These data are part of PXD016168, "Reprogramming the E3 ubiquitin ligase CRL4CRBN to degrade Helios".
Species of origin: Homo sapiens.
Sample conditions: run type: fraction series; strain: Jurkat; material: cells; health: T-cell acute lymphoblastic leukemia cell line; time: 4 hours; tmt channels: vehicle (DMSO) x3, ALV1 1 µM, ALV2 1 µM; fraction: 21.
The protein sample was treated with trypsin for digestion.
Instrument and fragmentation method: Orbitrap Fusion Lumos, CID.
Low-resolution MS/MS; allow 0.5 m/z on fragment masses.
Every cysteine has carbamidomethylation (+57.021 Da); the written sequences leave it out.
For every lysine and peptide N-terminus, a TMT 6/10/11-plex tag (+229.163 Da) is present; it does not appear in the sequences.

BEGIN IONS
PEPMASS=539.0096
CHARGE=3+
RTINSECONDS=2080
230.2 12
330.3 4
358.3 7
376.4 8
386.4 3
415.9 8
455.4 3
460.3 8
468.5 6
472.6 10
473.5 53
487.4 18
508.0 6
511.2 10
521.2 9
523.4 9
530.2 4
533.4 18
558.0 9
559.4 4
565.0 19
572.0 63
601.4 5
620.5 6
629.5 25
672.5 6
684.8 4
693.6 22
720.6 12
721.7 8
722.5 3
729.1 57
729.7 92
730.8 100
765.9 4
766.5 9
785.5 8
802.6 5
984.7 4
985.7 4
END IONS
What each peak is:
mz,ion
376.4,y1 +K
473.5,y2 +P
415.9,y3++ +K
472.6,y4++ +L
508.0,y5++ +A
565.0,y6++ +N
629.5,y7++ +E
358.3,b1 +Q
487.4,b2 +E
601.4,b3 +N
672.5,b4 +A
785.5,b5 +L
572.0,b6++ +K
455.4,y2-H2O
330.3,a1
533.4,parent-H2O+++
Proposed sequence: QENALKPK
Conf.: 99%
Competing matches: none found
Modified residues: only the fixed ones; Intensity explained: 39%; Cleavages seen: 7 of 7; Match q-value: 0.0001; Protein match: Large ribosomal subunit protein mL52 (MRPL52, Q86TS9); Protein positions: 105-112; Protein's organism: Homo sapiens